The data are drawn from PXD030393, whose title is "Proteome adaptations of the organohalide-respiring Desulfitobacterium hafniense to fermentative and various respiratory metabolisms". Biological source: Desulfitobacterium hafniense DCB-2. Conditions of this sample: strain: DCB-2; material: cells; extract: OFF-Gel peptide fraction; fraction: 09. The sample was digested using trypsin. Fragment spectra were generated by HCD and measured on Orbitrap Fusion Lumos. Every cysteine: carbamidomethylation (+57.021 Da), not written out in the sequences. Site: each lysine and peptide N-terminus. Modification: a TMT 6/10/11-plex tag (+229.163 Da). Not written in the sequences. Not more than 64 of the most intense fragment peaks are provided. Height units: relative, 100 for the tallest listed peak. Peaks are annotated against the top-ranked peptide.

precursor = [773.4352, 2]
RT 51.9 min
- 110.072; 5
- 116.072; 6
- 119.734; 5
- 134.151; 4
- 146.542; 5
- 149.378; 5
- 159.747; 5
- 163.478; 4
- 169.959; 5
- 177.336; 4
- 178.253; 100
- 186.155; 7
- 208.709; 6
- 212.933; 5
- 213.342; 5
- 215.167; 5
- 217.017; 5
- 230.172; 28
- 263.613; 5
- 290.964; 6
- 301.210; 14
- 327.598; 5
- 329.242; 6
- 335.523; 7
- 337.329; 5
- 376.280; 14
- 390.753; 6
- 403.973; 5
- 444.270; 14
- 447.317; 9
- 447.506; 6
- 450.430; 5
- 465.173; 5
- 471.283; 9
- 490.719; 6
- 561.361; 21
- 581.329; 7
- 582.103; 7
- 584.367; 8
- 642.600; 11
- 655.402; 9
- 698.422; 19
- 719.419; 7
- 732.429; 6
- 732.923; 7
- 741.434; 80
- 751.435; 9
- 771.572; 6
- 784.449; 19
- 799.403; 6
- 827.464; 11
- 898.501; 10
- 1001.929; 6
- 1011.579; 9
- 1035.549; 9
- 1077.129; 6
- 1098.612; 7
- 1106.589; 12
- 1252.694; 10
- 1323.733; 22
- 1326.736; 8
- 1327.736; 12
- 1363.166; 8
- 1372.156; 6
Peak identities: {"110.07": "imm. H", "230.17": "tag ion", "301.21": "b1+", "376.28": "y1+", "447.32": "y2+", "471.28": "b3-CH4SO+", "561.36": "y3+", "584.37": "b4-CH4SO+", "655.40": "b5-CH4SO+", "698.42": "y4+", "741.43": "precursor-CH4SO++", "784.45": "b6-CH4SO+", "827.46": "y5+", "898.50": "y6+", "1011.58": "y7+", "1035.55": "b8-CH4SO+", "1098.61": "y8+", "1106.59": "b9-CH4SO+"}
Peptide candidates:
#1 AM[Oxidation]SLAEHNAK: 99%
Modified residues: oxidation on M2
Cleavages seen: 9 of 9
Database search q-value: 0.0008
Protein: Peptidase U62 modulator of DNA gyrase (Dhaf_4088, B8FT81)
Location: 87-96
Protein's organism: Desulfitobacterium hafniense
Precursor neutral mass: 1544.856 Da
Order not shown by the fragments: none